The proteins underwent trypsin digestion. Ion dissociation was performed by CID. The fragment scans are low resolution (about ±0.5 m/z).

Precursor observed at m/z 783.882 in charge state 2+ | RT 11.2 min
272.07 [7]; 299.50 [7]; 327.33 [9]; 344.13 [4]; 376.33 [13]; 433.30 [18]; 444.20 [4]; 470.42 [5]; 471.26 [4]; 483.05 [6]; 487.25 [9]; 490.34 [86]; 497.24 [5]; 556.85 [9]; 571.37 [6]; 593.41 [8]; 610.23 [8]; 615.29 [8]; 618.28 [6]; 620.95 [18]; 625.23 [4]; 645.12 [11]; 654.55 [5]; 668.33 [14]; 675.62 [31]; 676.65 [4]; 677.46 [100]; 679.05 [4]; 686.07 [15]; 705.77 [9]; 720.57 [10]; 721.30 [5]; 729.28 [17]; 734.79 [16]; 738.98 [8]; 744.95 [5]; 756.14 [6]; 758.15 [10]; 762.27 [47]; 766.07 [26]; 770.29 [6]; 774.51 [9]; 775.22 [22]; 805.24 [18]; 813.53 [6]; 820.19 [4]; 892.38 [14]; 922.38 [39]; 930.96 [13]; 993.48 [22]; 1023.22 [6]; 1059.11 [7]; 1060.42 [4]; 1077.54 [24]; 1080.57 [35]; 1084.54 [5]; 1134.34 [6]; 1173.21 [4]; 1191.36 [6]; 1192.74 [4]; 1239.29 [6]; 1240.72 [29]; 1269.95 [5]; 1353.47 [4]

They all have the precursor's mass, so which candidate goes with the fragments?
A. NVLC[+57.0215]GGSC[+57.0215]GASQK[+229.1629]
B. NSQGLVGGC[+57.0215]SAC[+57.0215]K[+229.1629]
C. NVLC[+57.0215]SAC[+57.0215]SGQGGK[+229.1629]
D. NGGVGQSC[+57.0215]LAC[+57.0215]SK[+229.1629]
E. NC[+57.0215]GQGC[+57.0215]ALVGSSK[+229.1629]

Select C (NVLC[+57.0215]SAC[+57.0215]SGQGGK[+229.1629]). Matches among the b and y ions: 10 for A, 2 for B, 22 for C, 3 for D and 4 for E.

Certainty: 99%
Fragment ions: [(376.33, "y1+"), (433.30, "y2+"), (490.34, "y3+"), (618.28, "y4+"), (675.62, "y5+"), (762.27, "y6+"), (922.38, "y7+"), (993.48, "y8+"), (497.24, "y8++"), (1080.57, "y9+"), (1240.72, "y10+"), (620.95, "y10++"), (1353.47, "y11+"), (677.46, "y11++"), (327.33, "b3+"), (487.25, "b4+"), (645.12, "b6+"), (805.24, "b7+"), (892.38, "b8+"), (1077.54, "b10+"), (1134.34, "b11+"), (1191.36, "b12+"), (668.33, "y11-H2O++"), (1060.42, "b10-NH3+"), (775.22, "prec-H2O++"), (676.65, "y5+ 13C")]